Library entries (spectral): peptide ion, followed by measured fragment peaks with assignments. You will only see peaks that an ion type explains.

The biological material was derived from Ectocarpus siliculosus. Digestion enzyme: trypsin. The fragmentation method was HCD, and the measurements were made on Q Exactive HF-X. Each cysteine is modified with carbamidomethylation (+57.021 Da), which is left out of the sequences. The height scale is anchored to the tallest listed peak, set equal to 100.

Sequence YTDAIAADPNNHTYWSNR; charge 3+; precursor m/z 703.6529
157.13 8 internal AI-CO
175.12 12 y1+
185.13 10 internal AI
187.07 6 internal DA
212.10 7 internal PN
217.08 8 internal TD
237.12 33 a2+
247.11 8 b2-H2O+
265.12 18 b2+
288.12 22 internal TDA
300.16 11 internal DAI
362.13 17 b3-H2O+
371.19 9 internal DAIA
376.19 14 y3+
380.15 32 b3+
423.19 9 a4+
451.18 22 b4+
562.27 15 y4+
635.79 12 y10-H2O++
636.28 24 y10-NH3++
644.79 100 y10++
725.34 16 y5+
737.83 14 y12++
764.83 11 y13-NH3++
773.34 40 y13++
821.37 6 b8+
826.38 21 y6+
829.89 15 y14++
922.92 9 y16++
963.44 13 y7+
1077.48 8 y8+
1288.58 22 y10+
Chance of being right: 0.99